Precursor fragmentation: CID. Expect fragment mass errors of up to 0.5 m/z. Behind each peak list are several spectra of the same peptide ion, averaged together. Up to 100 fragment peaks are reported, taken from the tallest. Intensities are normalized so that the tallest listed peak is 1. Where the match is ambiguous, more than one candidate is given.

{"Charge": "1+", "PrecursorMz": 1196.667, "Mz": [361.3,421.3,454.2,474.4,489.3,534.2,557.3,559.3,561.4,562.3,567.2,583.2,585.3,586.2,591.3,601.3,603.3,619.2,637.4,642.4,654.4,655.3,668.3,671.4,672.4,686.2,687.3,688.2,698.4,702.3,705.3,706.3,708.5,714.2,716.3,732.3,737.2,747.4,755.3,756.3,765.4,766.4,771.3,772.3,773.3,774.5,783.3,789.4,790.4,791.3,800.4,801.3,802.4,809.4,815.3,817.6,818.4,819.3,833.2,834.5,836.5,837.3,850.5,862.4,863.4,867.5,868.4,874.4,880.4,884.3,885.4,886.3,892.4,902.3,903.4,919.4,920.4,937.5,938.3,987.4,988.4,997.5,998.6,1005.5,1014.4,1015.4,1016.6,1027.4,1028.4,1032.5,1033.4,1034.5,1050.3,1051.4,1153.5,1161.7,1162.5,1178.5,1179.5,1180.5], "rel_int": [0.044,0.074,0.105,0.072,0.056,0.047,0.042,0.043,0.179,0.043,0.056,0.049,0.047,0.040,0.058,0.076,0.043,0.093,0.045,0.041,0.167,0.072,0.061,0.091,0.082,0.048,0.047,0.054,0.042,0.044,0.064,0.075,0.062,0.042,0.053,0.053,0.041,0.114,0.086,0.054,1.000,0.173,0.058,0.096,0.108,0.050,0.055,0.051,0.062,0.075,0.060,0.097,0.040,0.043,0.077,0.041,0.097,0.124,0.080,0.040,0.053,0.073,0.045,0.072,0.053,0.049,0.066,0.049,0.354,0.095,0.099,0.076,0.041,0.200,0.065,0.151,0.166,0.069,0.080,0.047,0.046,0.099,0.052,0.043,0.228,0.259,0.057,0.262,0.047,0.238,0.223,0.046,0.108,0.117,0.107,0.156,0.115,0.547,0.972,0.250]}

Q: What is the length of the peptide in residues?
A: 11 residues long.

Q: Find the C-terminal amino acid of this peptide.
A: The residue is lysine (K).

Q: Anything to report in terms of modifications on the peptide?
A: No reportable modification.

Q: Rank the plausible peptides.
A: GIFNGFSITLK [0.99]

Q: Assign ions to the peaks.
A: 765.4 -> y7+; 1179.5 -> p-NH3+; 1178.5 -> p-H2O+; 1032.5 -> b10-H2O+; 561.4 -> y5+; 766.4 -> y7+ isotope; 919.4 -> b9-H2O+; 747.4 -> y7-H2O+; 818.4 -> b8-H2O+; 562.3 -> y5+ isotope

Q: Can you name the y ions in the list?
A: y5 and y7.

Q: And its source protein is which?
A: Solute carrier family 25 member 3 (Slc25a3, P16036), residues 96 to 106.

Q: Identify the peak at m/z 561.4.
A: Ion: y5+. m/z: 561.4. Corresponds to the last 5 residues (SITLK), charge 1+.

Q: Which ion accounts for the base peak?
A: m/z 765.4, ion y7+, the last 7 residues (GFSITLK), charge 1+.